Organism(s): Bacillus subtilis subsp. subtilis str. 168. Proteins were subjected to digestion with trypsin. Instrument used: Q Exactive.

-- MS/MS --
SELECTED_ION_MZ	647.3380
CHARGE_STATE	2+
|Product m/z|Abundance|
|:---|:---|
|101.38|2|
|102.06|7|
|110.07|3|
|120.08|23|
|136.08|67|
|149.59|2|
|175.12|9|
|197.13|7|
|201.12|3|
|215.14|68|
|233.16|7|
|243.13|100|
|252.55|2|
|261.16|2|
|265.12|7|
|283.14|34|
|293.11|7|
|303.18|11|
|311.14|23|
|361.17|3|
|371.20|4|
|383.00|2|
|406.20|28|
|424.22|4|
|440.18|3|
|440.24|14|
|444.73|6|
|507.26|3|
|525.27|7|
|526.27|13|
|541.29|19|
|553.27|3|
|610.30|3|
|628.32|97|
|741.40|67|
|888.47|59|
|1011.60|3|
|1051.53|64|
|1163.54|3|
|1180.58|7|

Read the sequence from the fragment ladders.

In neutral form, the 2+ precursor at m/z 647.3380 has a mass of 1292.661 Da.

y series (read from the C-terminus; start 19.018, water plus a proton):
y1 175.12: +156.10 = R
y 303.18: +128.06 = a gap (could be Q, or A + G, in either order)
y 440.24: +137.06 = H
y 541.29: +101.05 = T
y 628.32: +87.03 = S
y 741.40: +113.08 = L/I
y 888.47: +147.07 = F
y 1051.53: +163.06 = Y
y 1180.58: +129.05 = E
From the last y ion to the intact peptide (MH+): 113.09 = L/I

b fragments, read from the N-terminus, starting with one proton (1.007):
b2 243.13: +242.12 = a gap (could be E + L/I, or K + N, in either order)
b3 406.20: +163.07 = Y
b4 553.27: +147.07 = F

Result: LEYFLSTH[128.06 Da]R, incomplete where a mass is shown. I and L are not distinguished.

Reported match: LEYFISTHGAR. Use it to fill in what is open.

The gap of 128.06 is GA, calculated 128.059.
Whole peptide: calculated 1292.651 Da, measured 1292.661.

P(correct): 90%
Explained peaks: 102.06 (immonium E), 110.07 (immonium H), 120.08 (immonium F), 136.08 (immonium Y), 175.12 (y1), 201.12 (internal IS), 215.14 (a2), 233.16 (internal FI-CO), 243.13 (b2), 261.16 (internal FI), 265.12 (internal EY-CO), 283.14 (internal YF-CO), 293.11 (internal EY), 303.18 (y3), 311.14 (internal YF), 371.20 (y7^2), 406.20 (b3), 440.18 (internal EYF), 440.24 (y4), 444.73 (y8^2), 525.27 (a4), 526.27 (y9^2), 541.29 (y5), 553.27 (b4), 610.30 (y6-H2O), 628.32 (y6), 741.40 (y7), 888.47 (y8), 1051.53 (y9), 1163.54 (y10-NH3), 1180.58 (y10)